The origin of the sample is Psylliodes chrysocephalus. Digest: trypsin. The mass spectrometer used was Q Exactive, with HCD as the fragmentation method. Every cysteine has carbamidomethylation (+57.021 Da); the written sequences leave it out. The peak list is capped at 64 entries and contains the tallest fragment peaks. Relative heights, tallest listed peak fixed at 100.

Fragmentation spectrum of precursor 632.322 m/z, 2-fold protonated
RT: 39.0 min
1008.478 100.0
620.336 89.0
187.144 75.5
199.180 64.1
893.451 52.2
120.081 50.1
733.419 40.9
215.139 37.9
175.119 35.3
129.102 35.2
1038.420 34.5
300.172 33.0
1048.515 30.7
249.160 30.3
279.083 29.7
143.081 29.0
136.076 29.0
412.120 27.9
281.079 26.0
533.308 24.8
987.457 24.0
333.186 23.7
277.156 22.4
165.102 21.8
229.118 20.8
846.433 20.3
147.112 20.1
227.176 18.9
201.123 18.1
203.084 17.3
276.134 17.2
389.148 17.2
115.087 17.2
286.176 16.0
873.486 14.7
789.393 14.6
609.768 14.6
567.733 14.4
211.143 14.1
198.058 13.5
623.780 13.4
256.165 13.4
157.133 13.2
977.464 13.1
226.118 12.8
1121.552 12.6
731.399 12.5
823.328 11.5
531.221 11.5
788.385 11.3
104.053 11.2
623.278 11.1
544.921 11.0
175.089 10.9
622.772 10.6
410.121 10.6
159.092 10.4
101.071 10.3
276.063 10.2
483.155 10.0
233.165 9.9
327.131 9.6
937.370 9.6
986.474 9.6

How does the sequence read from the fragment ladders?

The precursor has m/z 632.322 and charge 2+, which gives a neutral mass of 1262.629 Da.

y ladder from the C-terminus, baseline water + proton = 19.018:
y1 175.119: +156.101 = R
y3 333.186: +158.067 = maybe A + S, or G + T; order not shown
y5 533.308: +200.122 = maybe L/I + S, or T + V; order not shown
y6 620.336: +87.028 = S
y7 733.419: +113.083 = L/I
y8 893.451: +160.032 = C(+57.02)
y9 1008.478: +115.027 = D
y10 1121.552: +113.074 = L/I
From the last y ion up to MH+: 142.08 = possibly A + A

From a start of one proton (1.007), the b ions read from the N-terminal end:
b2 143.081: +142.074 = possibly A + A
b3 256.165: +113.084 = L/I
b5 531.221: +275.056 = maybe C(+57.02) + D; order not shown

Combined: <gap 142.074>LDCLS<gap 200.122><gap 158.067>R. These steps give only the mass of each gap. I and L are not distinguished.

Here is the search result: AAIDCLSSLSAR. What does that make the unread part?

142.074 = AA (calculated 142.074)
200.122 = SL (calculated 200.116)
158.067 = SA (calculated 158.069)
Its calculated mass is 1262.629 Da, and the precursor gives 1262.629.

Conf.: firm
Peak assignments:
| m/z | ion |
|---|---|
| 175.119 | y1 +R |
| 333.186 | y3 +SA |
| 533.308 | y5 +SL |
| 620.336 | y6 +S |
| 733.419 | y7 +L |
| 893.451 | y8 +C |
| 1008.478 | y9 +D |
| 1121.552 | y10 +I |
| 143.081 | b2 +AA |
| 256.165 | b3 +I |
| 531.221 | b5 +DC |
| 115.087 | a2 |
| 389.148 | int IDC |